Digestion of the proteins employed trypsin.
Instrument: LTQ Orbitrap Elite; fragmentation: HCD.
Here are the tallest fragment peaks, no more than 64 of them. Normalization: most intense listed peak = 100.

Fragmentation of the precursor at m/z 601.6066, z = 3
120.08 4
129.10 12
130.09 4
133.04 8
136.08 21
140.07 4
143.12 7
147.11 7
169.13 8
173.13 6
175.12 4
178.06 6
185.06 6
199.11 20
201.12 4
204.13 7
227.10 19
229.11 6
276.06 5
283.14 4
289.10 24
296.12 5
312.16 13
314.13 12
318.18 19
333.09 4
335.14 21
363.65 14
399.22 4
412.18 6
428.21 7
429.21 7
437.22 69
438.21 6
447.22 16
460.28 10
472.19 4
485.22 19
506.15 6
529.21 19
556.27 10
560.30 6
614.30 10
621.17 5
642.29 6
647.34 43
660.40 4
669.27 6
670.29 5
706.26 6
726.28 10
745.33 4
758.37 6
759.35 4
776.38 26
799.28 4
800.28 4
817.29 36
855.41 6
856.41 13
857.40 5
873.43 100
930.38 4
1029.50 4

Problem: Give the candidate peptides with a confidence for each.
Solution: C[Carbamidomethyl]QPVDC[Carbamidomethyl]GIPESIENGK
ID confidence: 99%

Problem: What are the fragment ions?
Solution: 129.10 = y1-H2O, 130.09 = y1-NH3, 133.04 = a1, 147.11 = y1, 173.13 = int(SI-CO), 199.11 = int(PE-CO), 201.12 = int(SI), 204.13 = y2, 227.10 = int(PE), 276.06 = int(DC[Carbamidomethyl]), 289.10 = b2, 296.12 = int(PES-H2O), 312.16 = int(PVD), 314.13 = int(PES), 318.18 = y3, 333.09 = int(DC[Carbamidomethyl]G), 428.21 = y8-H2O 2+, 429.21 = y4-H2O, 437.22 = y8 2+, 447.22 = y4, 472.19 = int(PVDC[Carbamidomethyl]), 485.22 = b4, 529.21 = int(PVDC[Carbamidomethyl]G), 560.30 = y5, 642.29 = int(PVDC[Carbamidomethyl]GI), 647.34 = y6, 758.37 = y7-H2O, 759.35 = y7-NH3, 776.38 = y7, 799.28 = b7-H2O, 800.28 = b7-NH3, 817.29 = b7, 855.41 = y8-H2O, 856.41 = y8-NH3, 873.43 = y8, 930.38 = b8

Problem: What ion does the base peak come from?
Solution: The ion at m/z 873.43 is y8, corresponding to the last 8 residues (PESIENGK), charge 1+.

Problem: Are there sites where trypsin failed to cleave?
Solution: Missed sites: 0.

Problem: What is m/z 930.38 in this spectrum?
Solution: m/z 930.38 corresponds to b8, i.e. the first 8 residues (CQPVDCGI), charge 1+.

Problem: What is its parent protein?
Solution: Complement C1s subcomponent (C1S, P09871), residues 354 to 369.